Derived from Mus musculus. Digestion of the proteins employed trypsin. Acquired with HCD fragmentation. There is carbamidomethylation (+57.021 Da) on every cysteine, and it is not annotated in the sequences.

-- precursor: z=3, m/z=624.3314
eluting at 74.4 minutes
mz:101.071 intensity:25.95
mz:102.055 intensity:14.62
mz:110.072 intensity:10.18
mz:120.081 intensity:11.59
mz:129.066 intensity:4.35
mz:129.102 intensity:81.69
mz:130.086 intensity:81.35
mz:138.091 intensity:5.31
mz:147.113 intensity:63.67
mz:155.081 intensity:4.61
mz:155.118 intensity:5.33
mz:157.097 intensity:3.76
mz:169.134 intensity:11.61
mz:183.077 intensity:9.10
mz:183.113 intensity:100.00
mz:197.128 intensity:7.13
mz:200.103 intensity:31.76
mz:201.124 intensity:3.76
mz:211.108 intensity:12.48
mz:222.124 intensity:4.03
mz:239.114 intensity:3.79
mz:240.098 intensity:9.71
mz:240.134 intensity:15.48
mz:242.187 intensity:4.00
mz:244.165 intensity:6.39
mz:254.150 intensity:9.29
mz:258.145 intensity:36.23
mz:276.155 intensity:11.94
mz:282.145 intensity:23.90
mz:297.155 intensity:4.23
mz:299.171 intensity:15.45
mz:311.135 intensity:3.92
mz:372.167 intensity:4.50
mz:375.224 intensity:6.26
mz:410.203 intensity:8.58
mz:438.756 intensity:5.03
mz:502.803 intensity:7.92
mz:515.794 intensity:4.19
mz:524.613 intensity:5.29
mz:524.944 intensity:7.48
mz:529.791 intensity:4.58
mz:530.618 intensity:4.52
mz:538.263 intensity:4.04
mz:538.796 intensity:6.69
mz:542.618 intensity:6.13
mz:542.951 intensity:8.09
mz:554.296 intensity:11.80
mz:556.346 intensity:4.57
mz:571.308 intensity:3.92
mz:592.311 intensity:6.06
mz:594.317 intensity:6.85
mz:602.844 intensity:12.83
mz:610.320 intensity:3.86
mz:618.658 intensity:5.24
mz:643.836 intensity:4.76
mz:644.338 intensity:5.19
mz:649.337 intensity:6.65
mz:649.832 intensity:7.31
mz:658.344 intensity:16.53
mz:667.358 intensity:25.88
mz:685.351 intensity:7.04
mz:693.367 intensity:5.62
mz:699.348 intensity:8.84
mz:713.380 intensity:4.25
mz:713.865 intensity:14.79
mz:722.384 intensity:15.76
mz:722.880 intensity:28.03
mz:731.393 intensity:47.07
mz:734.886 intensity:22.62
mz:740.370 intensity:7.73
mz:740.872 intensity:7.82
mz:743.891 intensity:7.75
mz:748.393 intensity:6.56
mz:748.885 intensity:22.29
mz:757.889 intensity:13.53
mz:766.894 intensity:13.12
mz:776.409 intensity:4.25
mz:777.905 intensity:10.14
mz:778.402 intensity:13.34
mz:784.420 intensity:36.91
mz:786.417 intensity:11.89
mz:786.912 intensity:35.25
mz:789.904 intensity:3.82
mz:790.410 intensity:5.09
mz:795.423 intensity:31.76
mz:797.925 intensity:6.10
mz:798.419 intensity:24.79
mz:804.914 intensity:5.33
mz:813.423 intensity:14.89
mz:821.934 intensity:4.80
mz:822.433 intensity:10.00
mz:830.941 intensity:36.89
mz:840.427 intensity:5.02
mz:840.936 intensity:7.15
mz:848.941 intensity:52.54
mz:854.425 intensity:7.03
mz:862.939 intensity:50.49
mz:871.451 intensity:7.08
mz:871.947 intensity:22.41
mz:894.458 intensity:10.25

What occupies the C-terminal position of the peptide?
It is lysine (K).

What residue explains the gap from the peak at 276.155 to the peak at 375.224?
It works out to 99.069, which fits valine (V) (residue mass 99.068).

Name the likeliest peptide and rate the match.
(pyro)-QVAQQEAERARFVVEK
Conf.: 0.99

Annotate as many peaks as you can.
m/z 101.071: Imm-Q
m/z 102.055: Imm-E
m/z 120.081: Imm-F
m/z 129.102: y1-H2O+
m/z 130.086: y1-NH3+
m/z 147.113: y1+
m/z 183.113: a2+
m/z 200.103: internal AQ
m/z 211.108: b2+
m/z 254.150: a3+
m/z 258.145: y2-H2O+
m/z 276.155: y2+
m/z 282.145: b3+
m/z 299.171: internal VAQ
m/z 375.224: y3+
m/z 410.203: b4+
m/z 502.803: y8++
m/z 530.618: y13+++
m/z 538.263: b5+
m/z 554.296: y14+++
m/z 602.844: y10++
m/z 618.658: p-NH3+++
m/z 667.358: y11++
m/z 699.348: b12++
m/z 722.384: y12-H2O++
m/z 722.880: y12-NH3++
m/z 731.393: y12++
m/z 740.370: b13-NH3++
m/z 740.872: b13-NH3++ 13C
m/z 748.885: b13++
m/z 786.417: y13-H2O++
m/z 786.912: y13-NH3++
m/z 789.904: b14-NH3++
m/z 790.410: b14-NH3++ 13C
m/z 795.423: y13++
m/z 798.419: b14++
m/z 821.934: y14-H2O++
m/z 822.433: y14-NH3++
m/z 830.941: y14++
m/z 854.425: b15-NH3++
m/z 862.939: b15++